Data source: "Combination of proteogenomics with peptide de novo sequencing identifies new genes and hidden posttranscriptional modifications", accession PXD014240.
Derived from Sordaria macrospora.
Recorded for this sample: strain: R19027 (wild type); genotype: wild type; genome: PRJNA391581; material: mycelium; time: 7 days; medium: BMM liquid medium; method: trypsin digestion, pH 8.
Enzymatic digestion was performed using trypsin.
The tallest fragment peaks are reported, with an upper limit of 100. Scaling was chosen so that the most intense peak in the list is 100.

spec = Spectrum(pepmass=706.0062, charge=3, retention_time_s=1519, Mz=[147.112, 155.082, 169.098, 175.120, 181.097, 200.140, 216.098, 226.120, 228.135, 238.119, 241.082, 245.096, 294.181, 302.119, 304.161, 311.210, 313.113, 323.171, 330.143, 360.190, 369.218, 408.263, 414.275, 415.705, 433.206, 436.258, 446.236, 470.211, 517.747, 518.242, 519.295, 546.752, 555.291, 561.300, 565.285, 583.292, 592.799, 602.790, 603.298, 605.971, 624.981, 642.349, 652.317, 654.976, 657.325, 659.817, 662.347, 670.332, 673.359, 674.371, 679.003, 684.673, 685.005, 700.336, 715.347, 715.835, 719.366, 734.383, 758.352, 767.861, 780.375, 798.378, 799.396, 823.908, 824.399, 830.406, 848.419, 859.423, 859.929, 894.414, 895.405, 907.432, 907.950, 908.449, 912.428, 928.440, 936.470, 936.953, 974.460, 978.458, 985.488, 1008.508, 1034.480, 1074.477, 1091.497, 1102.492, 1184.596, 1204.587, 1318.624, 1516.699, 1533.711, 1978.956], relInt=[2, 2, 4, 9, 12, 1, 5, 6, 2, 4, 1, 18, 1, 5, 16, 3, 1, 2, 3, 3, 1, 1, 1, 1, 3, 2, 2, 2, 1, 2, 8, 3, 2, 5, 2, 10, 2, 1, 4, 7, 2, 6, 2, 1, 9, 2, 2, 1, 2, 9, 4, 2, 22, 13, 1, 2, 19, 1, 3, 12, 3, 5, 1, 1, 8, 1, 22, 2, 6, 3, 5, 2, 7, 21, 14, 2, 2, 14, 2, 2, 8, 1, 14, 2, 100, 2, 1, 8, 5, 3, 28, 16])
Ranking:
  M(+15.99)PGPAISQNIGGEEGTKEER, 70%
  MP(+15.99)GPAISQNIGGEEGTKEER, 30%
Positional isomers that this scan does not fully resolve.
Source protein: Conidiation-specific protein 6 (SMACR_05208, A0A8S8ZSI3)
Location: 49-68
Organism: Sordaria macrospora
Labelled peaks for the first candidate:
  155.082 int. PG
  169.098 int. PA
  175.120 y1+
  181.097 b2-CH4SO+
  200.140 int. NI-CO
  216.098 int. SQ
  226.120 int. GPA
  228.135 int. NI
  238.119 b3-CH4SO+
  245.096 b2+
  302.119 b3+
  304.161 y2+
  323.171 int. PGPA
  330.143 int. SQN
  360.190 y6++
  415.705 y7-H2O++
  433.206 y3+
  436.258 int. PGPAI
  470.211 b5+
  517.747 y9++
  519.295 b6-CH4SO+
  561.300 y4+
  565.285 b6-H2O+
  583.292 b6+
  602.790 y11++
  652.317 b7-H2O+
  659.817 y12++
  662.347 y5+
  670.332 b7+
  684.673 precursor-CH4SO+++
  700.336 precursor-NH3+++
  719.366 y6+
  734.383 b8-CH4SO+
  758.352 y14-H2O++
  780.375 b8-H2O+
  798.378 b8+
  823.908 y15++
  830.406 y7-H2O+
  848.419 y7+
  859.423 y16++
  894.414 b9-H2O+
  895.405 b9-NH3+
  907.950 y17++
  912.428 b9+
  936.470 y18++
  1034.480 y9+
  1074.477 y10-NH3+
  1091.497 y10+
  1204.587 y11+
  1318.624 y12+
  1516.699 y14-NH3+
  1533.711 y14+